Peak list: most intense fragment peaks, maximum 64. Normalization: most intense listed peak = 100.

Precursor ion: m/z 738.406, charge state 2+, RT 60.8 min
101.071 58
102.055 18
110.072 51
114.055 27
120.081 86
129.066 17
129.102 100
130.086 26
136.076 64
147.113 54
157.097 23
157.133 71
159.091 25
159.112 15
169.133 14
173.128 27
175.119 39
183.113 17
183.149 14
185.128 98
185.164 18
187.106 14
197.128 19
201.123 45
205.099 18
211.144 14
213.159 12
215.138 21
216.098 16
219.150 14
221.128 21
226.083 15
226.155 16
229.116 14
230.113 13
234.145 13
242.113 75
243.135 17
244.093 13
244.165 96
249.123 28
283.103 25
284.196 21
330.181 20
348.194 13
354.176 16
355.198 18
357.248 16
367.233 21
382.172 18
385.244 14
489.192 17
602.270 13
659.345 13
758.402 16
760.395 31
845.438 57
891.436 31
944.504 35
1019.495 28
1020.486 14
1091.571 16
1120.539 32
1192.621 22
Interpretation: ALVTFVSSQDALPK (firm, 99%)
PTMs: none
Elemental formula: C67H110N16O21
Backbone bonds with an ion: 9 of 13
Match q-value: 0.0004
Source protein: Ran-binding protein 16 (Ranbp16, Q9GQN0)
Protein positions: 28-41
Organism: Drosophila melanogaster
Observed mass: 1474.797 Da
Peak labels: Q immonium at 101.07, F immonium at 120.08, y_1-18 at 129.10, y_1-17 at 130.09, y_1 at 147.11, a_2 at 157.13, b_2 at 185.13, y_2-18 at 226.16, y_2 at 244.17, b_3 at 284.20, int. VTF-18 at 330.18, int. VTF at 348.19, y_3 at 357.25, b_4-18 at 367.23, b_4 at 385.24, y_7 at 758.40, y_8 at 845.44, y_9 at 944.50, y_10 at 1091.57, y_11 at 1192.62

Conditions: Species sampled: Drosophila melanogaster. The sample was digested using trypsin. Peptides were fragmented with HCD and the spectra were recorded on Q Exactive.